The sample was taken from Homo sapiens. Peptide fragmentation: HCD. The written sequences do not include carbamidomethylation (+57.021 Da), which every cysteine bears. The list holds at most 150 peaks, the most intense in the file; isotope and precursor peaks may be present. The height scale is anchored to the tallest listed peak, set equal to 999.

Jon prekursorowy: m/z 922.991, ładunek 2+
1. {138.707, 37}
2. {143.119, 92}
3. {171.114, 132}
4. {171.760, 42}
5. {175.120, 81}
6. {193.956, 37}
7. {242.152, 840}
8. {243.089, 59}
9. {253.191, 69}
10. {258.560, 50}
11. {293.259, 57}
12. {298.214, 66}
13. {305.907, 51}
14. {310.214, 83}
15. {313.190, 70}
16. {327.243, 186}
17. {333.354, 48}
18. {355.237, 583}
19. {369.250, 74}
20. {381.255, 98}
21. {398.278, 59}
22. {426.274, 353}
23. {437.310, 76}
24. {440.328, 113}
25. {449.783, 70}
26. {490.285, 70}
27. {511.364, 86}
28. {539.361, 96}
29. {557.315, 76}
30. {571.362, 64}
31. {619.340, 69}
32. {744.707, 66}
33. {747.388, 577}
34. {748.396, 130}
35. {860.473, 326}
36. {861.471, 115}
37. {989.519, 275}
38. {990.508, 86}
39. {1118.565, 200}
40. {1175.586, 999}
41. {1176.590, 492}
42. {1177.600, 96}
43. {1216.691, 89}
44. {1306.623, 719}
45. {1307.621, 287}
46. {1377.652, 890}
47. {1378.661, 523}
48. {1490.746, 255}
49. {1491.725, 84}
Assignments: 175.12 is y1 +R | 490.29 is y4 +MAL | 747.39 is y7 +GAE | 860.47 is y8 +I | 989.52 is y9 +E | 1118.57 is y10 +E | 1175.59 is y11 +G | 1306.62 is y12 +M | 1377.65 is y13 +A | 1490.75 is y14 +I | 171.11 is b2 +GI | 242.15 is b3 +A | 355.24 is b4 +L | 539.36 is b6 +IA | 143.12 is a2 | 327.24 is a4 | 511.36 is a6 | 298.21 is int(IAL) | 369.25 is int(ALIA) | 748.40 is y7 M+1 | 861.47 is y8 M+1 | 1176.59 is y11 M+1 | 1177.60 is y11 M+2 | 1307.62 is y12 M+1 | 1378.66 is y13 M+1
Best match: GIALIAMGEEIGAEMALR (high, 99%)
Formula: C79H137N21O25S2 | Explained intensity: 81% | From protein: 26S proteasome non-ATPase regulatory subunit 2 (PSMD2, Q13200) | Precursor neutral mass: 1843.967 Da